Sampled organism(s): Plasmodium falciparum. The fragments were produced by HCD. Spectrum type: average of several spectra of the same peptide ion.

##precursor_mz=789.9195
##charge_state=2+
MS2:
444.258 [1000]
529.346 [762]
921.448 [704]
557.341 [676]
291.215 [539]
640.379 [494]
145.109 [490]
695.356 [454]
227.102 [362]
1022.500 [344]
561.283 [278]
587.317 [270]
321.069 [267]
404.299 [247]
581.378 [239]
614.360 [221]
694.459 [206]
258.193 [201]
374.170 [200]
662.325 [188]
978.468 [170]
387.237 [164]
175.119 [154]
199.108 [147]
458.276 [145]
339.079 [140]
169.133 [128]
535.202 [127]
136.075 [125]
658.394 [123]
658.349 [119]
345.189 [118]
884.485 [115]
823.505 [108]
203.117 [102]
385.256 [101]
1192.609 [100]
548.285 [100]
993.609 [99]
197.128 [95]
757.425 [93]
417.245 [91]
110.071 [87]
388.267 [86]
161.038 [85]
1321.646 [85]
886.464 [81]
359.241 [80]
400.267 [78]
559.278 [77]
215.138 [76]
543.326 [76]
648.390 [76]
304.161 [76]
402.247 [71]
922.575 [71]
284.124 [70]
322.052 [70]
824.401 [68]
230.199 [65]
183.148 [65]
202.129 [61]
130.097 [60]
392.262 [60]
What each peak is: intact tag (145.11) | y1 (175.12) | internal-IT-H2O (197.13) | internal-TP (199.11) | internal-IT (215.14) | internal-PE (227.10) | a1 (230.20) | b1 (258.19) | y2 (304.16) | a2 (359.24) | internal-PEF (374.17) | b2 (387.24) | y3 (417.25) | b3 (444.26) | a4 (529.35) | y4 (548.29) | b4 (557.34) | b5-H2O (640.38) | b5 (658.39) | y5 (695.36) | y6 (824.40) | b7 (884.49) | y7 (921.45) | y8 (1022.50) | y10 (1192.61) | y11 (1321.65)
Rank 1: [+144.1021]-IEGITPEFMIER (confidence 99%)
Elemental formula: C68[13C]3H115N16[15N]O21S
Intensity explained: 58%
Backbone bonds with an ion: 11 of 11